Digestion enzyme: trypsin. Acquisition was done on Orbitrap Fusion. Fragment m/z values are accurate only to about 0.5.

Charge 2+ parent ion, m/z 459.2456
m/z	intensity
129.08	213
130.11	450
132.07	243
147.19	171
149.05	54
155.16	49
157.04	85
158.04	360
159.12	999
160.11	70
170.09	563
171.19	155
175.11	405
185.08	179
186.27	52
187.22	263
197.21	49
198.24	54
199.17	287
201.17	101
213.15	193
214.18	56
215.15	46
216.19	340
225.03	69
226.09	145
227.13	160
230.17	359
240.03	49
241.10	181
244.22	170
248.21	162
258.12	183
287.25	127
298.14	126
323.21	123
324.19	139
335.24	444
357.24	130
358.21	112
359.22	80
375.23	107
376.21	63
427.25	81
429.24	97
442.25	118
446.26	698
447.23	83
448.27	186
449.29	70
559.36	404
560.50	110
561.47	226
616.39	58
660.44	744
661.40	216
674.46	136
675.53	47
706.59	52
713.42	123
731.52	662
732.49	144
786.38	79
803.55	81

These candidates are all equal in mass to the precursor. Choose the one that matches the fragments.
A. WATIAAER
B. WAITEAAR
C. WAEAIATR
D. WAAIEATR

Select A (WATIAAER).

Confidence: 99%
Ions assigned: 157.04 y1-H2O | 175.11 y1 | 230.17 a2 | 240.03 b2-H2O | 258.12 b2 | 357.24 y3-H2O or y7-H2O²⁺ | 359.22 b3 | 375.23 y3 | 429.24 y4-NH3 | 446.26 y4 | 447.23 y4 isotope | 559.36 y5 | 560.50 y5 isotope | 660.44 y6 | 661.40 y6 isotope | 713.42 y7-H2O | 731.52 y7 | 732.49 y7 isotope